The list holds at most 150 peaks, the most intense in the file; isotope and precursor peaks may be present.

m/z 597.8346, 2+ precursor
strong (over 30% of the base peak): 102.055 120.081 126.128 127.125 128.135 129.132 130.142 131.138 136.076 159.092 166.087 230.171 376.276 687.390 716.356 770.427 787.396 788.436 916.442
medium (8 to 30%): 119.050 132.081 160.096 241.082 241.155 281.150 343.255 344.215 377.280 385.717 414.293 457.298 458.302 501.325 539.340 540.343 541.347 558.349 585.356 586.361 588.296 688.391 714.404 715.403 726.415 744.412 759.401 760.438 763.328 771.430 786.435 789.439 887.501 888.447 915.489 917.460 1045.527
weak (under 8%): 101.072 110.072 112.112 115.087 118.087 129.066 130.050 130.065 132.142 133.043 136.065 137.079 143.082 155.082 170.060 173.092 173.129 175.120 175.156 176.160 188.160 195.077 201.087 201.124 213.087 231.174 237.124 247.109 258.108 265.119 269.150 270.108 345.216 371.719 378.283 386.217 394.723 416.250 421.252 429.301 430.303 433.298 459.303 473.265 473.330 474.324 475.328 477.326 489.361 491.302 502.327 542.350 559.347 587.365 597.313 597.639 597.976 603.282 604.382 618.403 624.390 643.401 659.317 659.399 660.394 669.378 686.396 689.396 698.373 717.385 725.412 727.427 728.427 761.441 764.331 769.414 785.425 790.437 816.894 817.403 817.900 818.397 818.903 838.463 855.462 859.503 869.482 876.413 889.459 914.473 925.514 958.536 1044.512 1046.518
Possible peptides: {"[+229.1629]-LASGETVAAF": "high"}
Monoisotopic mass: 1193.6495 Da
Share of listed intensity explained: 44%
Source protein: Very long-chain specific acyl-CoA dehydrogenase, mitochondrial (ACADVL, P49748)
Species: Homo sapiens
Measured neutral mass: 1193.655 Da
Peak labels: 102.06 imm. E | 120.08 imm. F | 126.13 reporter | 127.13 reporter | 128.14 reporter | 129.13 reporter | 130.14 reporter | 131.14 reporter | 132.14 reporter M+1 | 166.09 y1 | 230.17 intact tag | 231.17 intact tag M+1 | 237.12 y2 | 343.26 b1 | 414.29 b2 | 473.33 a3 | 501.33 b3 | 502.33 b3 M+1 | 558.35 b4 | 559.35 b4 M+1 | 669.38 b5-H2O | 687.39 b5 | 688.39 b5 M+1 | 689.40 b5 M+2 | 760.44 a6 | 761.44 a6 M+1 | 770.43 b6-H2O | 771.43 b6-H2O M+1 | 788.44 b6 | 789.44 b6 M+1 | 790.44 b6 M+2 | 887.50 b7 | 958.54 b8

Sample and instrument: This sample is of Homo sapiens origin. The sample: run type: fraction series; material: synovial tissue; mixed groups: rheumatoid arthritis pools and osteoarthritis pools; extract: high pH reversed-phase peptide fraction. Protease used: trypsin. The measurements used Q Exactive as the mass spectrometer and HCD for fragmentation.